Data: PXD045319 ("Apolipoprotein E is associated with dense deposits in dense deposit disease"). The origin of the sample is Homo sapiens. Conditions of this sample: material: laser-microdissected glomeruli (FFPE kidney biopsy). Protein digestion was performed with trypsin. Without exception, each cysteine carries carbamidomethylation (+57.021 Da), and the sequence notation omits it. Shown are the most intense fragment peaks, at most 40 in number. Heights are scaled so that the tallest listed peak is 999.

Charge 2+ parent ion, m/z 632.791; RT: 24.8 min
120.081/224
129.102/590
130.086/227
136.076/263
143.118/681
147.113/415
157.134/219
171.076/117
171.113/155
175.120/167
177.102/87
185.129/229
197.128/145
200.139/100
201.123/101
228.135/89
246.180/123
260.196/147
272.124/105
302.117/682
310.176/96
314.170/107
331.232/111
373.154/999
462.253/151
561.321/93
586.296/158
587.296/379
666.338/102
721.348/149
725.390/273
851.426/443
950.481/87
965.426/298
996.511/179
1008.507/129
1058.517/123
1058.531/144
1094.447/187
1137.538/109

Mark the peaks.
ion	m/z
y1-H2O	129.102
y1-NH3	130.086
a2	143.118
y1	147.113
b2	171.113
y2	246.180
y4	462.253
y5	561.321
y6	721.348
y8	965.426
y9	1094.447

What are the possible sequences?
GLEDECVTDVK (confidence 99%)

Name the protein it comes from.
Exocyst complex component 3-like protein 2 (EXOC3L2, Q2M3D2), residues 413 to 423.

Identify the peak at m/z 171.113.
Ion b2 is the peak at m/z 171.113: the first 2 residues (GL), charge 1+.